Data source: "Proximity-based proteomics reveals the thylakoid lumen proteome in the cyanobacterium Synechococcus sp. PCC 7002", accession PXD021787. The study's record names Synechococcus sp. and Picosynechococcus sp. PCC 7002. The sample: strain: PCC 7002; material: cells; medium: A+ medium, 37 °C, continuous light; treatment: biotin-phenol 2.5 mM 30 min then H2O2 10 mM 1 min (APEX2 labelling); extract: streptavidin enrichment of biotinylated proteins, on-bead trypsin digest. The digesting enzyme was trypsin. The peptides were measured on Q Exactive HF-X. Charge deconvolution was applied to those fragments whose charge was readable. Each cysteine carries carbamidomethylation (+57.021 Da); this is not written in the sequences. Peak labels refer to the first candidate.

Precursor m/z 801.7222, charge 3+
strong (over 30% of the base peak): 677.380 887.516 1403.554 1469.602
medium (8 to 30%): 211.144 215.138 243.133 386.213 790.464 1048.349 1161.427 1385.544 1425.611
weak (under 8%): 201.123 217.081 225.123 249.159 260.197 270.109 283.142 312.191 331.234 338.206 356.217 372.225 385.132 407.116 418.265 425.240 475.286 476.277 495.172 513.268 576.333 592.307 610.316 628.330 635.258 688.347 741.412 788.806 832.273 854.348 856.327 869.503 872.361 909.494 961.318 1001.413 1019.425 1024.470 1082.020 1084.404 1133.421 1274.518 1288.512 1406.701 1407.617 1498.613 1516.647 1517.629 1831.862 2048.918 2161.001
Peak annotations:
260.197  y2
331.234  y3
418.265  y4
475.286  y5
576.333  y6
677.380  y7
790.464  y8
887.516  y9
1406.701  y14
1831.862  y17
1024.470  y19++
2161.001  y20
243.133  b2
356.217  b3
1403.554  b12
1516.647  b13
201.123  y4-NH3++
869.503  y9-H2O
225.123  b2-H2O
338.206  b3-H2O
425.240  b4-H2O
1385.544  b12-H2O
215.138  a2
211.144  internal-IP
217.081  internal-SE
312.191  internal-PIT
407.116  internal-PGD(+21.98)D
495.172  internal-SEYD
Potential peptides: {"ELLSEYDFPGDDIPITTGSALK, carrying a sodium ion in place of a proton (+21.982 Da) at an undetermined site": "90%"}